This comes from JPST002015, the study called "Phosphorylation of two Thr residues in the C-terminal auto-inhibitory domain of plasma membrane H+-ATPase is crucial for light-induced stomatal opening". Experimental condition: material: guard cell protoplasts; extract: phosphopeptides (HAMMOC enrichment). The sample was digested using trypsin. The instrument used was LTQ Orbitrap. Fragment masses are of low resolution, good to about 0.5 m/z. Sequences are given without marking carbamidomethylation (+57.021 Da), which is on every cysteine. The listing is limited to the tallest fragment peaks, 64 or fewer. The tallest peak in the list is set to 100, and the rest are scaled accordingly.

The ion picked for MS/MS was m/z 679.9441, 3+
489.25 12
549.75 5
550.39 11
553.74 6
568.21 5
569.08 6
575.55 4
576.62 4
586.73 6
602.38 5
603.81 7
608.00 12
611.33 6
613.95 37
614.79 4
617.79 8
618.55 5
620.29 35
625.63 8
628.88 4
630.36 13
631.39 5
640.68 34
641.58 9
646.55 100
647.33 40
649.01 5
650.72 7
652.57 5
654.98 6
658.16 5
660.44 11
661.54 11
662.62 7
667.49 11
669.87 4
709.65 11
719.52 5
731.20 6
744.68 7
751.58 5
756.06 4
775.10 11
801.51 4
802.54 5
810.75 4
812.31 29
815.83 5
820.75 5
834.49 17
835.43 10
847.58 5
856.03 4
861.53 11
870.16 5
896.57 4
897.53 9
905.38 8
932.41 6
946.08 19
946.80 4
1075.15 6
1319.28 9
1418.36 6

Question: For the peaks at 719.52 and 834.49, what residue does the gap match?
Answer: Delta = 114.97; match: aspartate (D) (residue mass 115.03).

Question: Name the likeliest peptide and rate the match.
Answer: LMYAAS[Phospho]DNEEDVMQDVK
How sure: high, 98%

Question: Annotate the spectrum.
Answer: y5 = 620.29 | b8 or b16(2+) = 946.08 | y7 = 834.49 | y4 = 489.25 | y11(2+) = 661.54 | b11(2+) = 660.44 | b12(2+) = 709.65 | b13(2+) = 775.10 | b5 = 550.39 | y7 M+1 = 835.43 | y15(2+) or b16-H3PO4(2+) = 897.53 | b11 = 1319.28 | y10(2+) = 603.81 | y12(2+) = 744.68 | b11-H3PO4(2+) = 611.33 | b12 = 1418.36 | b10-H3PO4(2+) = 553.74 | y5-H2O = 602.38 | y6 = 719.52 | y14(2+) = 815.83

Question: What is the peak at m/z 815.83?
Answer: For m/z 815.83, the assignment is y14(2+): the last 14 residues (AASDNEEDVMQDVK), charge 2+.

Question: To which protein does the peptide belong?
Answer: Nuclear pore complex protein NUP96 (NUP96, Q8LLD0), residues 518 to 534 (other genes whose proteins hold it: 3).

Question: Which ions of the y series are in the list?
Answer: y4, y5, y6, y7, y10, y11, y12 and y14.